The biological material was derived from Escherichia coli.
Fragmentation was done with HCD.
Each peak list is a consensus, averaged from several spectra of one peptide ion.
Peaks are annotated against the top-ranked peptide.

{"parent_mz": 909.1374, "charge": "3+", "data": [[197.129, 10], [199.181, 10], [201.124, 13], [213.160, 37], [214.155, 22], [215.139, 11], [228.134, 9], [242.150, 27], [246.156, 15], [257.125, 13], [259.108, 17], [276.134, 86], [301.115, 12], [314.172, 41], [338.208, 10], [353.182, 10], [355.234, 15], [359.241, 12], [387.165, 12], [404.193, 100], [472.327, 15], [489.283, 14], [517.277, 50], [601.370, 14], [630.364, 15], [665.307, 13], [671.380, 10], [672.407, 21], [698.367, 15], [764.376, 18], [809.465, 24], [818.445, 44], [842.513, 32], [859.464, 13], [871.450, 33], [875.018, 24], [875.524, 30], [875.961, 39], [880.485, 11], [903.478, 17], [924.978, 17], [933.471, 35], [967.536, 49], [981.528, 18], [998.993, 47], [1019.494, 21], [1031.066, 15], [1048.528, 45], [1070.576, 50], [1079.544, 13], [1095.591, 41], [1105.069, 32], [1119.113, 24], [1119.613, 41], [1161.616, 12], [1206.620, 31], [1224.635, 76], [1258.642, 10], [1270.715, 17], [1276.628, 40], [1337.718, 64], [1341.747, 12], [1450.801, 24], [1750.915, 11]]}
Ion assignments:
213.160 → int(IV)
214.155 → int(QI-CO)
242.150 → int(QI)
246.156 → y2
257.125 → int(QQ)
259.108 → b2-NH3
276.134 → b2
301.115 → int(N[Deamidated]GQ)
314.172 → int(AEL)
355.234 → int(QII)
359.241 → y3
387.165 → b3-NH3
404.193 → b3
472.327 → y4
489.283 → a4
517.277 → b4
601.370 → y5
630.364 → b5
672.407 → y6
809.465 → y7
818.445 → y15^2
875.961 → y16^2
933.471 → y17^2
967.536 → y9
998.993 → y18^2
1048.528 → y19^2
1095.591 → y10
1105.069 → y20^2
1161.616 → y21^2
1206.620 → y11-H2O
1224.635 → y11
1337.718 → y12
1450.801 → y13
1750.915 → y16
Interpretation: FQQIIVMDN[Deamidated]GQIIEQGTHAELLAR - secure, 99%
Modifications: deamidation on N9
Explained intensity: 66%
From protein: Glutathione/L-cysteine transport system ATP-binding/permease protein CydC (cydC, P23886)
Residues: 539-562